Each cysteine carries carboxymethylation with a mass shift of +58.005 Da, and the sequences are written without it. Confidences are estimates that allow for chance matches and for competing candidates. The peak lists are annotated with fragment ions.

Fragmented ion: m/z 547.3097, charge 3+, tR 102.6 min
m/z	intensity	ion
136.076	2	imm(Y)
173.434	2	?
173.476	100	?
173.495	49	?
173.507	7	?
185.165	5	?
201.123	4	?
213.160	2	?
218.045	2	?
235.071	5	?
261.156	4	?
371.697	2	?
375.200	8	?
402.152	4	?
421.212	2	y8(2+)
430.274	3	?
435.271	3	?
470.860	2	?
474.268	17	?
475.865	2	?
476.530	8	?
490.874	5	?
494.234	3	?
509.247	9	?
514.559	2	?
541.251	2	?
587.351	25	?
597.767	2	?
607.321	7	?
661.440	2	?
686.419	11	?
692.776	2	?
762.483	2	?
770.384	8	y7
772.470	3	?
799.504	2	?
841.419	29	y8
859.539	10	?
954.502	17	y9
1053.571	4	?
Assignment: RRLYPLASSHVGQR 0.60
Measured neutral mass: 1638.907 Da

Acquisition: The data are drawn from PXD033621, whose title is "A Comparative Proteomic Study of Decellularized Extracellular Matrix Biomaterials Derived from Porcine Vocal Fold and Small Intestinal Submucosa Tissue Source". Sampled organism(s): Sus scrofa. The sample: material: vocal fold; treatment: decellularized. Digestion protease: trypsin. The experiment used Orbitrap Fusion as its mass spectrometer.